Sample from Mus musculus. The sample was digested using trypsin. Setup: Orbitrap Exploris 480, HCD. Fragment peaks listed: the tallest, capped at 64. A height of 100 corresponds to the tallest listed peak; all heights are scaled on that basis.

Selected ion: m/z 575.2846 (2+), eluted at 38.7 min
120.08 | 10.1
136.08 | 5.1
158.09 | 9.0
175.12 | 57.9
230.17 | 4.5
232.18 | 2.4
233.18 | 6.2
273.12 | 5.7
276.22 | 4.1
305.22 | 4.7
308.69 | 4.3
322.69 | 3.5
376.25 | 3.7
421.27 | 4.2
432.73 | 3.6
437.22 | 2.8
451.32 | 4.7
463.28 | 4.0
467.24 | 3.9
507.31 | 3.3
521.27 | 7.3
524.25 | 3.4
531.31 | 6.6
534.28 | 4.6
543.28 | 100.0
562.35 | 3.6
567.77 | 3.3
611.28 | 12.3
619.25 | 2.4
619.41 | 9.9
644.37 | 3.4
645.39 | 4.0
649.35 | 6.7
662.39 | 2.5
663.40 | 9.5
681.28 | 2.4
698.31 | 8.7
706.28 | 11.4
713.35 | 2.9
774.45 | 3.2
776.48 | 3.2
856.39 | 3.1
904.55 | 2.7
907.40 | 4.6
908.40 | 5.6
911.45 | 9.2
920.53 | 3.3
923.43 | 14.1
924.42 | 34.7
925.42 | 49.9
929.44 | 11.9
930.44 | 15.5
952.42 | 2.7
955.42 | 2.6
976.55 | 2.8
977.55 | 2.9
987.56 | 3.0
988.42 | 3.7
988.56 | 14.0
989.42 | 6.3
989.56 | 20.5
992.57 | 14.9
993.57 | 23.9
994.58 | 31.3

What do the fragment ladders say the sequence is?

Precursor m/z 575.2846 at 2+ works out to 1148.555 Da neutral mass.

y series, C-terminal end first, starting from the mass of water plus a proton (19.018):
y1 175.12: +156.10 = R
y3 437.22: +262.10 = a mass that would fit D + F, or M + M
y4 524.25: +87.03 = S
y5 611.28: +87.03 = S
y6 698.31: +87.03 = S
What remains between the final y ion and the whole peptide (MH+)? 451.25 = M(+15.99) with the terminal +304.21

The steps fix (tmtpro)-M(ox)SSS[262.10 Da]R, where a mass stands for residues that they leave open.

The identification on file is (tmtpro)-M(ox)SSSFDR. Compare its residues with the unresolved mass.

- FD: calculated 262.095, observed 262.10
Peptide mass: 1148.546 Da (calculated).

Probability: 0.99
Explained peaks: 120.08 = immonium F | 158.09 = y1-17 | 175.12 = y1 | 273.12 = y2-17 | 305.22 = whole tag | 437.22 = y3 | 521.27 = b2-18 | 524.25 = y4 | 543.28 = precursor-64(2+) | 611.28 = y5 | 649.35 = b4-64 | 681.28 = y6-17 | 698.31 = y6 | 713.35 = b4 | 911.45 = b6-64